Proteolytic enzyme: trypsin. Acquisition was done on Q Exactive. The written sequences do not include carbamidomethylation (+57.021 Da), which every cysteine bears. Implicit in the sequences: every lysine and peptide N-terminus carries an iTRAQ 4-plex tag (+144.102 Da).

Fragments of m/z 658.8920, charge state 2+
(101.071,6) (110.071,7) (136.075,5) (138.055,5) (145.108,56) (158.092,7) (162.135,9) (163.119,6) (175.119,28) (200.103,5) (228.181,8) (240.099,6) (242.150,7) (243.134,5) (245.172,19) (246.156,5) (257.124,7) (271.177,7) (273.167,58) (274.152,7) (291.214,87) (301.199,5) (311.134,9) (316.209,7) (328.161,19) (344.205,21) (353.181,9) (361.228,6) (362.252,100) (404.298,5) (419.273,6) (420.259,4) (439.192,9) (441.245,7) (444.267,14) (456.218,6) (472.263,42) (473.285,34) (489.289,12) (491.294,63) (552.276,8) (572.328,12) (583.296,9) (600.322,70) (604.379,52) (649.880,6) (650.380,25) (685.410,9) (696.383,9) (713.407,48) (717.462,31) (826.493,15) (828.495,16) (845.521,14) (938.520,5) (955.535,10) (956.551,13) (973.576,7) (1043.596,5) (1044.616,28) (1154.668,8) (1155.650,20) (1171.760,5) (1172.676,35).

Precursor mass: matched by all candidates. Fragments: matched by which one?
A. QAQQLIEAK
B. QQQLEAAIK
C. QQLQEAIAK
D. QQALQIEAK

QAQQLIEAK, labeled A. b and y ion matches: 15 for A, 4 for B, 5 for C and 11 for D.

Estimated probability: 99%
Identified fragments:
| m/z | ion |
|---|---|
| 101.071 | immonium Q |
| 145.108 | tag ion |
| 200.103 | int AQ |
| 242.150 | int QL |
| 243.134 | int IE |
| 245.172 | a1 |
| 257.124 | int QQ |
| 273.167 | b1 |
| 291.214 | y1 |
| 316.209 | a2 |
| 328.161 | int AQQ |
| 344.205 | b2 |
| 362.252 | y2 |
| 441.245 | int AQQL |
| 444.267 | a3 |
| 472.263 | b3 |
| 473.285 | y3-H2O |
| 491.294 | y3 |
| 572.328 | a4 |
| 583.296 | b4-NH3 |
| 600.322 | b4 |
| 604.379 | y4 |
| 650.380 | p-NH3++ |
| 685.410 | a5 |
| 696.383 | b5-NH3 |
| 713.407 | b5 |
| 717.462 | y5 |
| 826.493 | b6 |
| 828.495 | y6-NH3 |
| 845.521 | y6 |
| 955.535 | b7 |
| 956.551 | y7-NH3 |
| 973.576 | y7 |
| 1044.616 | y8 |